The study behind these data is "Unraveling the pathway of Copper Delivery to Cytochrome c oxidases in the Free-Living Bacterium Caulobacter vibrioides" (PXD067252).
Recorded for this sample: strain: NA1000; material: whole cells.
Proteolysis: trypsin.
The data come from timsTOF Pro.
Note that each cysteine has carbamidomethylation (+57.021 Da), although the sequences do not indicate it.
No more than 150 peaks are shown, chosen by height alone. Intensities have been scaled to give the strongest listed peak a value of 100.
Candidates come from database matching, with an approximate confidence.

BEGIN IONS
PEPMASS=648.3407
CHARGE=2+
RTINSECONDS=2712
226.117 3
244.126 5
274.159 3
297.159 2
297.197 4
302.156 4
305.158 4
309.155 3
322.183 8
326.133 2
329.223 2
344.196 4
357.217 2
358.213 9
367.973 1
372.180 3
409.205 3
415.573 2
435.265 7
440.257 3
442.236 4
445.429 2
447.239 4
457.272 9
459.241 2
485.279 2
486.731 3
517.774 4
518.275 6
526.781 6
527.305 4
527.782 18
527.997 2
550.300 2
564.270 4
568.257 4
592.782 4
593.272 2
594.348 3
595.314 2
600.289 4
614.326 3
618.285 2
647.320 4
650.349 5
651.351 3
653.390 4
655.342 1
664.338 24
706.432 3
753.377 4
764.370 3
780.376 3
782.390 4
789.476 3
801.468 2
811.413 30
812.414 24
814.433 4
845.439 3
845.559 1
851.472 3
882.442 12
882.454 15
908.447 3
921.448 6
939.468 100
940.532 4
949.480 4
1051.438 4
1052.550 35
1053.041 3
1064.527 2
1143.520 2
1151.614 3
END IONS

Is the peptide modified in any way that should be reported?
No modification to report.

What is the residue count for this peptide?
Residues: 12.

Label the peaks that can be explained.
  322.183 y2 +FR
  435.265 y3 +L
  550.300 y4 +D
  664.338 y5 +N
  811.413 y6 +F
  882.442 y7 +A
  939.468 y8 +G
  1052.550 y9 +I
  526.781 y9++
  1151.614 y10 +V
  244.126 b3 +GSV
  357.217 b4 +I
  485.279 b6 +GA
  305.158 y2-NH3
  921.448 y8-H2O
  517.774 y9-H2O++
  518.275 y9-NH3++
  226.117 b3-H2O
  614.326 b7-H2O
  812.414 y6 M+1

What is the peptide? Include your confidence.
  GSVIGAFNDLFR - confident

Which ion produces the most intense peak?
m/z 939.468 is y8: the last 8 residues (GAFNDLFR), charge 1+.